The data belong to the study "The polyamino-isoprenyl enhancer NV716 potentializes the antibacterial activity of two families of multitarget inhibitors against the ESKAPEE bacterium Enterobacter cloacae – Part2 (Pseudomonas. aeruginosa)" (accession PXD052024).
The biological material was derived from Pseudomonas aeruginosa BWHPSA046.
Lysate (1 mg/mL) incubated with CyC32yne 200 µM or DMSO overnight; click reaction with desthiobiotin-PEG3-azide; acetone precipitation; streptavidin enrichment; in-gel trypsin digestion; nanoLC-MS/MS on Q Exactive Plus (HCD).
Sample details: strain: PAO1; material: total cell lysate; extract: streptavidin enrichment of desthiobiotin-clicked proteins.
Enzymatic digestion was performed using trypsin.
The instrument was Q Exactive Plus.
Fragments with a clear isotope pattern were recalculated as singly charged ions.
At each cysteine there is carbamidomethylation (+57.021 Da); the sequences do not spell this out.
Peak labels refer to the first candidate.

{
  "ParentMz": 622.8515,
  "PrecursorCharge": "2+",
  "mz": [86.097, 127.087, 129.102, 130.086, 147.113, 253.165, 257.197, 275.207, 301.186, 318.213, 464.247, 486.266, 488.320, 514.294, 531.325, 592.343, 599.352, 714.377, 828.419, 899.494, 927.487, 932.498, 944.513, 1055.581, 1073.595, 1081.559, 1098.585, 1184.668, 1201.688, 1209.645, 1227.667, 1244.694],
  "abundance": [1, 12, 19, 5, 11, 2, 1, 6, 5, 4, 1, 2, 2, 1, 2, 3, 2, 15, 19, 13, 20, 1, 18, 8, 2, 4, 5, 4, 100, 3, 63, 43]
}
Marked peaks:
147.113 → y1
318.213 → y2
531.325 → y4
486.266 → b4
599.352 → b5
714.377 → b6
828.419 → b7
927.487 → b8
464.247 → b8++
1098.585 → b9
129.102 → y1-H2O
130.086 → y1-NH3
301.186 → y2-NH3
514.294 → y4-NH3
253.165 → b2-NH3
1081.559 → b9-NH3
899.494 → a8
1244.694 → precursor
86.097 → Imm-L/I
Peptide matches:
1. LRSEIDNVK[Carbamyl]K | 0.90
Calculated monoisotopic mass: 1243.6884 Da
Share of listed intensity explained: 44%
Bond coverage: 6 of 9
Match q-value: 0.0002
Source protein: Keratin, type II cytoskeletal 1 (KRT1, P04264)
Precursor neutral mass: 1243.688 Da